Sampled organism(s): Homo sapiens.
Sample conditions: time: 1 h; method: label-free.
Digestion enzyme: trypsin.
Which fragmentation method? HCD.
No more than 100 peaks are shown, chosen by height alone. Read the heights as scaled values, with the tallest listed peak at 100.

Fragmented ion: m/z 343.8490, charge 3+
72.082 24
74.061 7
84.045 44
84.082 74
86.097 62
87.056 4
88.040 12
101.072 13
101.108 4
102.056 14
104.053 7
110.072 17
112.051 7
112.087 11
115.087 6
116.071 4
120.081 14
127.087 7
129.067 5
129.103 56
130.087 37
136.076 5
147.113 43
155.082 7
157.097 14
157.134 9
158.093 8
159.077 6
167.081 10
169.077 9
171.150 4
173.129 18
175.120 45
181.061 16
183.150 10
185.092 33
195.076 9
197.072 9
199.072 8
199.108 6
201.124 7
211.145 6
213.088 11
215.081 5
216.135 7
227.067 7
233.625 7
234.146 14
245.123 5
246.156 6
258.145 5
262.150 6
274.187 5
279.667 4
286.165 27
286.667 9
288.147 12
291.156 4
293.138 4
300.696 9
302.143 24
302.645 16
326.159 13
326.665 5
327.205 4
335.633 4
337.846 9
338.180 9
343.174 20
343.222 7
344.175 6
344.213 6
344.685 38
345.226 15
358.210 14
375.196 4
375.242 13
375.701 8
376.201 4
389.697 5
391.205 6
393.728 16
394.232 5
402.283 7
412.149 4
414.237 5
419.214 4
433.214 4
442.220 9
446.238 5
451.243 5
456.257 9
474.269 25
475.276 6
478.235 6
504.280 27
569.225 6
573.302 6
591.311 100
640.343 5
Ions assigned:
* 147.113 = y1
* 74.061 = y1++
* 234.146 = y2
* 300.696 = y5++
* 358.210 = y6++
* 393.728 = y7++
* 451.243 = y8++
* 442.220 = b8++
* 129.103 = y1-H2O
* 130.087 = y1-NH3
* 216.135 = y2-H2O
* 227.067 = b2-NH3
* 412.149 = b4-H2O
* 569.225 = b5-NH3
* 389.697 = b7-H2O++
* 433.214 = b8-H2O++
* 101.072 = a1
* 337.846 = p-H2O+++
* 343.174 = ADR internal
* 84.045 = Imm-Q-NH3
* 84.082 = Imm-K-NH3
* 86.097 = Imm-L/I
* 88.040 = Imm-D
* 101.108 = Imm-K
* 112.087 = Imm-R-NH3
* 338.180 = p-H2O+++ M+1
* 344.175 = ADR internal M+1
* 394.232 = y7++ M+1
Top hit: QDADRPLSK
Chance of being right: 0.99
Not ruled out: n/a
Modified residues: none
Calculated mass: 1028.5251 Da
Precursor mass error: +0.1 ppm
Share of listed intensity explained: 38%
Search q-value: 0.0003
Source protein: Centrosomal protein of 170 kDa (CEP170, Q5SW79)
Protein positions: 692-700
Species: Homo sapiens
Neutral mass: 1028.525 Da